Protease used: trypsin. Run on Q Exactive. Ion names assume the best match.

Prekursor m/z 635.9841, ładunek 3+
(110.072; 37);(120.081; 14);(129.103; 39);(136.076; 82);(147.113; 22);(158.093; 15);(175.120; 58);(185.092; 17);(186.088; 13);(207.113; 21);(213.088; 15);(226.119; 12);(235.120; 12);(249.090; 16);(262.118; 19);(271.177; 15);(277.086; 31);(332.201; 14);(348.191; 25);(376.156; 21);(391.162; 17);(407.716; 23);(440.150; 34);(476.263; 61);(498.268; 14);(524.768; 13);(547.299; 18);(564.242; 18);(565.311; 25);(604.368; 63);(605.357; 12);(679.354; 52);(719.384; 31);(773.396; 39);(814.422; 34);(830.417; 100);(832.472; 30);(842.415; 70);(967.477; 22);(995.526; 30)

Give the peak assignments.
  175.120 y(1) +R
  547.299 y(4) +FQP
  773.396 y(6) +PE
  830.417 y(7) +G
  967.477 y(8) +H
  565.311 b(5)
  679.354 b(6) +N
  842.415 b(7) +Y
  158.093 y(1)-NH3
  814.422 a(7)
  185.092 int(PD-CO)
  213.088 int(PD)
  226.119 int(QP)
  235.120 int(PH)
  110.072 immonium H
  120.081 immonium F
  136.076 immonium Y

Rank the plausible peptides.
VPRPDNYPHGPEFQPR - 99%

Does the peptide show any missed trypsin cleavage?
None were missed.

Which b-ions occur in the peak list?
b5, b6 and b7.

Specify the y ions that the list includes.
y1, y4, y6, y7 and y8.

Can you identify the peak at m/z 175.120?
The m/z 175.120 peak is y(1), meaning the last residue (R), charge 1+.